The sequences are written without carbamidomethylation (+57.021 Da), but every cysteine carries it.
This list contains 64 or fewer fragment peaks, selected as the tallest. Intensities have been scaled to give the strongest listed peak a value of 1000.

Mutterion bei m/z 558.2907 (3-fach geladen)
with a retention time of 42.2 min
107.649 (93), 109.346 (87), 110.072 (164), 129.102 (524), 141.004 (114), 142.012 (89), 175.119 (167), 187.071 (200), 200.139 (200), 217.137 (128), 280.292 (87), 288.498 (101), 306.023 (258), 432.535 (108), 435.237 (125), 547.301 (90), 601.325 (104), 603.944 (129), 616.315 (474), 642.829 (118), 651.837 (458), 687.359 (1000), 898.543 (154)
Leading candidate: GEIAASIATHMRPYR
Estimated confidence: good, 90%
PTMs: none
Formula: C72H117N23O21S
Error: -0.7 ppm
Intensity explained: 54%
Cleavages seen: 6 of 14
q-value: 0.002
Protein: Protein SCO1 homolog, mitochondrial (SCO1, O75880)
Observed mass: 1671.850 Da
Order taken from the database: G1-E2, S6-R12, P13-Y14
Fragment annotation:
107.649 (93) <unknown>, 109.346 (87) <unknown>, 110.072 (164) <immonium H>, 129.102 (524) <unknown>, 141.004 (114) <unknown>, 142.012 (89) <unknown>, 175.119 (167) <y1>, 187.071 (200) <b2>, 200.139 (200) <unknown>, 217.137 (128) <unknown>, 280.292 (87) <unknown>, 288.498 (101) <unknown>, 306.023 (258) <unknown>, 432.535 (108) <unknown>, 435.237 (125) <y3>, 547.301 (90) <unknown>, 601.325 (104) <unknown>, 603.944 (129) <unknown>, 616.315 (474) <y10²⁺>, 642.829 (118) <y11-H2O²⁺>, 651.837 (458) <y11²⁺>, 687.359 (1000) <y12²⁺>, 898.543 (154) <unknown>

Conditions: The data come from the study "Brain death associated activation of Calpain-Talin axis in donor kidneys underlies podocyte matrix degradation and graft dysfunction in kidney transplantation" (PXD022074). Sampled organism(s): Homo sapiens. The sample: run type: fraction series; material: kidney cortex biopsy, pooled; fraction: gel slice 18. Proteolytic enzyme: trypsin. Instrument used: Q Exactive HF.